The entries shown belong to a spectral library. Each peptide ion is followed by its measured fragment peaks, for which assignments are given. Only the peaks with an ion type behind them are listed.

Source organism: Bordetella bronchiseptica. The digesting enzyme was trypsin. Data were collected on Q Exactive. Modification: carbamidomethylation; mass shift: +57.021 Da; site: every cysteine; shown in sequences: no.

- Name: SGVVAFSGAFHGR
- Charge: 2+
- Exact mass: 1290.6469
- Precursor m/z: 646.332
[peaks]
110.0720 = 100 <imm. H>
120.0812 = 85 <imm. F>
143.1182 = 44 <internal-VA-CO>
158.0922 = 29 <y1-NH3>
171.1129 = 24 <internal-VA>
175.1192 = 100 <y1>
244.1295 = 83 <b3>
644.3298 = 31 <y6>
731.3575 = 40 <y7>
878.4240 = 62 <y8>
949.4609 = 63 <y9>
1048.5403 = 21 <y10>
Reliability: very high

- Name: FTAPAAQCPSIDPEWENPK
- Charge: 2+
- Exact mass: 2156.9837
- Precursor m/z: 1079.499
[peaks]
120.0809 = 24 <imm. F>
129.1024 = 13 <y1-H2O>
141.1020 = 21 <internal-AP-CO>
147.1128 = 9 <y1>
159.0915 = 10 <imm. W>
169.0970 = 48 <internal-AP>
200.1032 = 9 <internal-AQ>
226.1539 = 7 <y2-H2O>
227.1028 = 8 <internal-PE>
231.1126 = 34 <b2-H2O>
240.1338 = 49 <internal-APA>
244.1654 = 41 <y2>
289.0958 = 9 <internal-QC>
302.1492 = 19 <b3-H2O>
340.1968 = 9 <y3-H2O>
341.1814 = 10 <y3-NH3>
358.2078 = 22 <y3>
360.1311 = 7 <internal-AQC>
368.1926 = 46 <internal-PAAQ>
413.2024 = 11 <internal-PSID>
470.2410 = 9 <b5-H2O>
487.2534 = 12 <y4>
528.2233 = 20 <internal-PAAQC>
541.2766 = 9 <b6-H2O>
542.2200 = 10 <internal-PEWE>
656.2685 = 16 <internal-PEWEN>
673.3302 = 19 <y5>
882.3957 = 7 <y7-NH3>
899.4240 = 100 <y7>
919.9219 = 10 <y16^2+>
1014.4512 = 23 <y8>
1311.6189 = 69 <y11>
1471.6514 = 24 <y12>
1582.6918 = 9 <y13-NH3>
Reliability: very high

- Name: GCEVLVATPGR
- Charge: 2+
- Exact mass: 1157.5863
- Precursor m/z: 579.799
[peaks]
102.0554 = 29 <imm. E>
158.0929 = 25 <y1-NH3>
175.1193 = 100 <y1>
218.0604 = 30 <b2>
312.1656 = 18 <y3-NH3>
329.1926 = 19 <y3>
347.1023 = 22 <b3>
501.2810 = 25 <y5>
600.3463 = 37 <y6>
713.4323 = 41 <y7>
812.5010 = 16 <y8>
Reliability: very high

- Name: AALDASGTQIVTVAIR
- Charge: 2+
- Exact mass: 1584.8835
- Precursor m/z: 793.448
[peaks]
115.0869 = 44 <a2>
143.0816 = 58 <b2>
175.1191 = 97 <y1>
300.1552 = 47 <internal-ALD>
359.2405 = 43 <y3>
371.1929 = 42 <b4>
559.3566 = 51 <y5>
658.4208 = 63 <y6>
771.5063 = 39 <y7>
899.5664 = 38 <y8>
1144.6682 = 100 <y11>
1215.7087 = 43 <y12>
1330.7312 = 49 <y13>
Reliability: very high